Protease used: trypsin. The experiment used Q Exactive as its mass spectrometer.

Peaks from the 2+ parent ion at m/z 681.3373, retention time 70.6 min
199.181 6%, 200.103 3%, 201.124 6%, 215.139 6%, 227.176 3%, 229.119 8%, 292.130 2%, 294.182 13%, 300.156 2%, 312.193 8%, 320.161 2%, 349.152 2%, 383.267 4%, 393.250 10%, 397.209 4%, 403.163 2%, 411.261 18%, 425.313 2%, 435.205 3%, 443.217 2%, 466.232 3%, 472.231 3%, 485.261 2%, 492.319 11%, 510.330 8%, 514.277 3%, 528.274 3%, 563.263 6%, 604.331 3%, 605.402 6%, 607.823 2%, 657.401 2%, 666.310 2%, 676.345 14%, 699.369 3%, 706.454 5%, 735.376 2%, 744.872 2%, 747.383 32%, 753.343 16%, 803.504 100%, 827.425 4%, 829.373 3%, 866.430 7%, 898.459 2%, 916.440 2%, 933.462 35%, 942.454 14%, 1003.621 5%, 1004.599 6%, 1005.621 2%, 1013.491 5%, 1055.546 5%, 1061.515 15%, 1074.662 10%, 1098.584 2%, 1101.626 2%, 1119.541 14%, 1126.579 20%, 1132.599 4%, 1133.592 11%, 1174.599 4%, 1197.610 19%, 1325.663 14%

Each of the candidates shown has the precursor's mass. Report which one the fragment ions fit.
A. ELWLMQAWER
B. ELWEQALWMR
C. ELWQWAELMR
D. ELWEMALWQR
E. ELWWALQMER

The peptide is ELWWALQMER (E).

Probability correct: 98%
Annotated peaks:
215.139 → a2
435.205 → y3
563.263 → y4
676.345 → y5
747.383 → y6
916.440 → y7-NH3
933.462 → y7
1119.541 → y8
Probable co-eluting peptide: IDVDKQQDLAAQYGVASIPTIVVFK (4+, m/z 680.38): b2 229.119, y2 294.182, y3 393.250, b4 443.217, y4 492.319, y5 605.402, b6 699.369, y6 706.454, y7 803.504, b7 827.425, b8 942.454, y9 1003.621, y10 1074.662, b10 1126.579, b11 1197.610, b12 1325.663